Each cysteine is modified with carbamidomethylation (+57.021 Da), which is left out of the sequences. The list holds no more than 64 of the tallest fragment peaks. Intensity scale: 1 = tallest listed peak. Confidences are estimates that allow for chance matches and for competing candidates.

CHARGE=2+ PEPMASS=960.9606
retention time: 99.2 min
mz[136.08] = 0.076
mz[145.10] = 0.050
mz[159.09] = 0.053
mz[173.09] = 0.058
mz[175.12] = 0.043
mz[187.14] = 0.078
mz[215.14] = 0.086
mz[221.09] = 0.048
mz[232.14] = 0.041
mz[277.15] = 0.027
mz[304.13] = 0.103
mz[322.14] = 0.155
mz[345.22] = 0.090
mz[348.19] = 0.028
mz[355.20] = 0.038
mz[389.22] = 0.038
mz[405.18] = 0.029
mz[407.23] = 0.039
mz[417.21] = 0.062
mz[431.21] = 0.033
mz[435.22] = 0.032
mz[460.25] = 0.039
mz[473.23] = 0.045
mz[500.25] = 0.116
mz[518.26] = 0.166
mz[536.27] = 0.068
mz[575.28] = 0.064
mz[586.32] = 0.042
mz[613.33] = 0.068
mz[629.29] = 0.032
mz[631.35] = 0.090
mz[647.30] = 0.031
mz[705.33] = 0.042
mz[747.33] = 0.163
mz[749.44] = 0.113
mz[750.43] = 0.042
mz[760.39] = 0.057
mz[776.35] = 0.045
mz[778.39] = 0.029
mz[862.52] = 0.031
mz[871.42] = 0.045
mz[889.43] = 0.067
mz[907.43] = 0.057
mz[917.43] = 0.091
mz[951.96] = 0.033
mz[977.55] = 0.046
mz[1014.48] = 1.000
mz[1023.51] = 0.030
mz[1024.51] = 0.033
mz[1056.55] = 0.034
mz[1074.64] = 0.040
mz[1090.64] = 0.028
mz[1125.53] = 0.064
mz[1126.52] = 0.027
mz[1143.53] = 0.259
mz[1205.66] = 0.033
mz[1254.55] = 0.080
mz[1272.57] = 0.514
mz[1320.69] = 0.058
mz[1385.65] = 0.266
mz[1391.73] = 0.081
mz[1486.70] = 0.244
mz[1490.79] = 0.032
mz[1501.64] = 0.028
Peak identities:
m/z 1014.48: y10
m/z 1272.57: y12
m/z 1385.65: y13
m/z 1143.53: y11
m/z 1486.70: y14
m/z 518.26: b5-H2O
m/z 747.33: y7
m/z 322.14: b3
m/z 304.13: b3-H2O
m/z 917.43: y9
m/z 345.22: y3
m/z 631.35: b6-H2O
m/z 215.14: int. TL
m/z 1254.55: y12-H2O
m/z 187.14: int. TL-CO
m/z 136.08: immonium Y
m/z 536.27: b5
m/z 889.43: b8-H2O
m/z 575.28: y5
m/z 417.21: b4-H2O
m/z 760.39: b7-H2O
m/z 907.43: b8
m/z 221.09: b2
m/z 175.12: y1
m/z 232.14: y2
m/z 460.25: y4
m/z 407.23: a4
m/z 951.96: precursor-H2O^2
m/z 435.22: b4
m/z 778.39: b7
Best candidate: YGTLTIEEPGIGDDDIGR
Match probability: 0.99
Modifications: none
Formula: C82H129N21O32
Monoisotopic mass: 1919.9113 Da
Share of listed intensity explained: 73%
Measured neutral mass: 1919.907 Da
Stretches of unproven order: Y1-G2, G10-I11, G12-D13

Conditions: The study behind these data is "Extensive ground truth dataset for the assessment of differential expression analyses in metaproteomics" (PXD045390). The proteins had been digested by trypsin. The fragmentation method was HCD, and the measurements were made on Orbitrap Exploris 480.